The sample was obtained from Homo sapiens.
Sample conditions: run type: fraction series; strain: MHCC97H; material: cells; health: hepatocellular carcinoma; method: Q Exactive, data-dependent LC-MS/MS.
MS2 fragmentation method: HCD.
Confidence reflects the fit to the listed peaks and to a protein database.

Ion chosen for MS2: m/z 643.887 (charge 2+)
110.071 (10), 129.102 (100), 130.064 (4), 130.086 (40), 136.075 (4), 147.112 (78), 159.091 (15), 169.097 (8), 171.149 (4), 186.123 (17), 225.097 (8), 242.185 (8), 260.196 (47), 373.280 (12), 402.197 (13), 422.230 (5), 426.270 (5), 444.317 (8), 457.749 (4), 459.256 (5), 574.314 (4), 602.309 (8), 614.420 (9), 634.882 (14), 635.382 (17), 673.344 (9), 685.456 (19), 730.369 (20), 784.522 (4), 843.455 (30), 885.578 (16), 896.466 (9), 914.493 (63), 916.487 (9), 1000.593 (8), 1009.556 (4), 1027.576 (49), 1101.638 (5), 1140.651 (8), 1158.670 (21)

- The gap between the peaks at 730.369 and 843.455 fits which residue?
  Between the peaks lies a gap of 113.086, matching leucine or isoleucine (L/I), for which the residue mass is 113.084.

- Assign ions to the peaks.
  - 147.11: y1 +K
- 260.20: y2 +I
- 373.28: y3 +L
- 444.32: y4 +A
- 614.42: y6 +GL
- 685.46: y7 +A
- 784.52: y8 +V
- 885.58: y9 +T
- 1000.59: y10 +D
- 1101.64: y11 +T
- 1158.67: y12 +G
- 186.12: b2 +KG
- 402.20: b4 +TD
- 602.31: b6 +TV
- 673.34: b7 +A
- 730.37: b8 +G
- 843.46: b9 +L
- 422.23: b9^2+
- 914.49: b10 +A
- 457.75: b10^2+
- 1027.58: b11 +L
- 1140.65: b12 +I
- 129.10: y1-H2O
- 130.09: y1-NH3
- 242.19: y2-H2O
- 169.10: b2-NH3
- 1009.56: b11-H2O
- 574.31: a6
- 634.88: precursor-H2O^2+
- 635.38: precursor-H2O^2+ iso1

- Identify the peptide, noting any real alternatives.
  KGTDTVAGLALIK
Confidence: 99%
Lower-ranked matches: none